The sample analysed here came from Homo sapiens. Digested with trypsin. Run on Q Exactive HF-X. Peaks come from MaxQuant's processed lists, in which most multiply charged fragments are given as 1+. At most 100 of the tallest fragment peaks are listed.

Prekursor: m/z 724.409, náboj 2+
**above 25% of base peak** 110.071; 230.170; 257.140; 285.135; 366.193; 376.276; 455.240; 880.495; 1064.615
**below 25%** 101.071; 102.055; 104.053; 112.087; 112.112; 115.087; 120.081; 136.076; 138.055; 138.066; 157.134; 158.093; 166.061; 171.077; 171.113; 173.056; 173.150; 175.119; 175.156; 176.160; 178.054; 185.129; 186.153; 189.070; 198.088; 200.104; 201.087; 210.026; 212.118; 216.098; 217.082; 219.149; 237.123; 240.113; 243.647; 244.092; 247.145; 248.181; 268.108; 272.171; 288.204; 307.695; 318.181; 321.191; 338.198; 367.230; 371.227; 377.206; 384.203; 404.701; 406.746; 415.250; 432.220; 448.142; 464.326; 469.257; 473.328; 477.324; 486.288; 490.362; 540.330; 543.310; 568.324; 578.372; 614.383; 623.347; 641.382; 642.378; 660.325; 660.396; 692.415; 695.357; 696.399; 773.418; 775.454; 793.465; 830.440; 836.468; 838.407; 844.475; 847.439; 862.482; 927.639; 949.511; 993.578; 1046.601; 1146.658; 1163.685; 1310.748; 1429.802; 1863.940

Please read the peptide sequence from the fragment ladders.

The precursor has m/z 724.409 and charge 2+, which gives a neutral mass of 1446.803 Da.

The y-ion series, read from the C-terminus, with a start of 19.018 (water plus a proton):
y1 376.276: +357.258 = K(+229.16)
y2 477.324: +101.048 = T
y3 578.372: +101.048 = T
y4 692.415: +114.043 = N
y5 793.465: +101.050 = T
y6 880.495: +87.030 = S
y7 993.578: +113.083 = L/I
y8 1064.615: +71.037 = A
y9 1163.685: +99.070 = V
y10 1310.748: +147.063 = F
Taking the last y ion from MH+ leaves 137.06 = H

Reading from the N-terminal end, the b series starts at a proton (1.007):
b2 285.135: +284.128 = a gap (could be F + H, in either order)
b3 384.203: +99.068 = V
b4 455.240: +71.037 = A
b5 568.324: +113.084 = L/I

Assigned peptide HFVALSTNTTK[+229.1629], theoretical mass 1446.803 Da. Caveat: nothing in these steps tells L from I.

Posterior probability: 99%
Ion assignments: {"110.071": "Imm-H", "120.081": "Imm-F", "157.134": "int(AL-28)", "171.113": "int(VA)", "185.129": "int(AL)", "198.088": "int(TN-18)", "216.098": "int(TN)", "219.149": "int(FV-28)", "230.170": "whole tag", "247.145": "int(FV)", "257.140": "a2", "285.135": "b2", "318.181": "int(FVA)", "366.193": "b3-18", "371.227": "int(VALS)", "376.276": "y1", "384.203": "b3", "455.240": "b4", "477.324": "y2", "540.330": "a5", "568.324": "b5", "578.372": "y3", "692.415": "y4", "775.454": "y5-18", "793.465": "y5", "862.482": "y6-18", "880.495": "y6", "993.578": "y7", "1046.601": "y8-18", "1064.615": "y8", "1146.658": "y9-17", "1163.685": "y9", "1310.748": "y10"}